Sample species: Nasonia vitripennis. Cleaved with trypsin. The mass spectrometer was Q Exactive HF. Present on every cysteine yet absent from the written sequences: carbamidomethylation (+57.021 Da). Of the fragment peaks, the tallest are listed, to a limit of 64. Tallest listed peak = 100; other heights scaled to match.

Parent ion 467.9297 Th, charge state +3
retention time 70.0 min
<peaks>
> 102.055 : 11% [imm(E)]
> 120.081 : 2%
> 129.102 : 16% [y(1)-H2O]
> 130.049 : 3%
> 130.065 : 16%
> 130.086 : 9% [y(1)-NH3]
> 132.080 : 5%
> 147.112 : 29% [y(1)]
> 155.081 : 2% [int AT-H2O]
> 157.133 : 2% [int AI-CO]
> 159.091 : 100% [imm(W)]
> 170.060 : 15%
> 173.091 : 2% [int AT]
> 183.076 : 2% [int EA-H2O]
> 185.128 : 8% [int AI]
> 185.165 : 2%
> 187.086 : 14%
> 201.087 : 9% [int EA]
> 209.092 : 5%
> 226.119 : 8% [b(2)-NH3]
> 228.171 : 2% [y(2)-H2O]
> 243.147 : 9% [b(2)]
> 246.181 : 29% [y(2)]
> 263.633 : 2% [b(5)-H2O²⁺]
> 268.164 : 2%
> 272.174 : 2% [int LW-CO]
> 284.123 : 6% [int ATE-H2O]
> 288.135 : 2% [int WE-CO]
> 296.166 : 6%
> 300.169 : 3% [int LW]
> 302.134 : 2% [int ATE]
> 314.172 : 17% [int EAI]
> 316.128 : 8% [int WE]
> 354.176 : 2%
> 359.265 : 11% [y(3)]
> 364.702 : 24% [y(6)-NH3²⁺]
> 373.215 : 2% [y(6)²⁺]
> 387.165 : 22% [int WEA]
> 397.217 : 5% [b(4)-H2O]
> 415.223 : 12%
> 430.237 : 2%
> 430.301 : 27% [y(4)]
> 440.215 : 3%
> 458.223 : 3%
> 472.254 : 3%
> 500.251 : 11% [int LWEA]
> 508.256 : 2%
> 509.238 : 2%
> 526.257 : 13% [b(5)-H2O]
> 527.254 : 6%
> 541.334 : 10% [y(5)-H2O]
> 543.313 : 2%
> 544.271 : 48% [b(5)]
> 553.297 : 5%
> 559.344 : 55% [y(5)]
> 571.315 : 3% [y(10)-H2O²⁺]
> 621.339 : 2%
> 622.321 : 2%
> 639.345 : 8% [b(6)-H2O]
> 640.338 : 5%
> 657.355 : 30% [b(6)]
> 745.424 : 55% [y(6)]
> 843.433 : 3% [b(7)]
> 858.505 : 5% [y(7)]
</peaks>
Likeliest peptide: NKATELWEAIVK
ID confidence: 0.99
PTMs: none; Formula: C64H104N16O19; Theoretical neutral mass: 1400.7664 Da; Precursor error: +0.6 ppm; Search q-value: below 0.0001